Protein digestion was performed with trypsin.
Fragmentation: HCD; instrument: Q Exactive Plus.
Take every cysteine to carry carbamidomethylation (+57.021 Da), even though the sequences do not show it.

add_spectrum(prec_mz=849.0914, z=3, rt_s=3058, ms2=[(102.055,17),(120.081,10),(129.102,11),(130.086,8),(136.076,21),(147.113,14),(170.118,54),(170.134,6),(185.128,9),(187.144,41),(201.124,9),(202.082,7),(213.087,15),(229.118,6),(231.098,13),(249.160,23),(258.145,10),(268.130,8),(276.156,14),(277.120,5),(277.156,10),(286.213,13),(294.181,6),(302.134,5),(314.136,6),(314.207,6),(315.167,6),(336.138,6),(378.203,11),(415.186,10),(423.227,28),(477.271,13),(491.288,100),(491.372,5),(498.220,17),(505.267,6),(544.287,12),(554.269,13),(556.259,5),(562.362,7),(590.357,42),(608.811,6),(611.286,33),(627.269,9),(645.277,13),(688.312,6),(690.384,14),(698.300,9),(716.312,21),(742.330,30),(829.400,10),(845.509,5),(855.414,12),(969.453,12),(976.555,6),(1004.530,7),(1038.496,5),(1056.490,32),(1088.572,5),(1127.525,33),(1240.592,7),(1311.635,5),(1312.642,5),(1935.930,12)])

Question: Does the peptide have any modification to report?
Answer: Yes, the peptide is modified: hydroxyisobutyrylation on K3.

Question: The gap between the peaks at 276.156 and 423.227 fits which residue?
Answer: Taking the difference yields 147.071, in agreement with phenylalanine (F), residue mass 147.068.

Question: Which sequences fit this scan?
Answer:
1) IYK[+86.0368]VPSTETEALASNLMGMFEK (probable)

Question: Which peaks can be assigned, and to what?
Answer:
| m/z | ion |
|---|---|
| 102.06 | imm(E) |
| 120.08 | imm(F) |
| 129.10 | y(1)-H2O |
| 130.09 | y(1)-NH3 |
| 136.08 | imm(Y) |
| 147.11 | y(1) |
| 185.13 | internal AL |
| 202.08 | internal SN |
| 213.09 | internal TE-H2O |
| 231.10 | internal TE |
| 249.16 | a(2) |
| 258.15 | y(2)-H2O |
| 276.16 | y(2) |
| 277.12 | internal FE |
| 277.16 | b(2) |
| 286.21 | internal K[+86.0368]V-CO |
| 302.13 | internal TEA |
| 314.21 | internal K[+86.0368]V |
| 315.17 | internal SNL |
| 336.14 | internal GMF |
| 378.20 | internal YK[+86.0368] |
| 415.19 | internal PSTE |
| 423.23 | y(3) |
| 477.27 | internal YK[+86.0368]V |
| 491.29 | b(3) |
| 544.29 | b(9)-H2O 2+ |
| 554.27 | y(4) |
| 562.36 | a(4) |
| 590.36 | b(4) |
| 608.81 | b(10)-H2O 2+ |
| 611.29 | y(5) |
| 645.28 | internal PSTETE |
| 742.33 | y(6) |
| 855.41 | y(7) |
| 969.45 | y(8) |
| 1004.53 | b(8) |
| 1056.49 | y(9) |
| 1127.53 | y(10) |
| 1311.64 | y(12) |
| 1312.64 | y(12) 13C |

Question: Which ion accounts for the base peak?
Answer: The peak at m/z 491.288 is the ion b(3), which here means the first 3 residues (IYK), charge 1+.

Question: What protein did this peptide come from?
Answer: Rab GDP dissociation inhibitor alpha (Gdi1, P50396), residues 116 to 137.

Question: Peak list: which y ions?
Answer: y1, y2, y3, y4, y5, y6, y7, y8, y9, y10 and y12.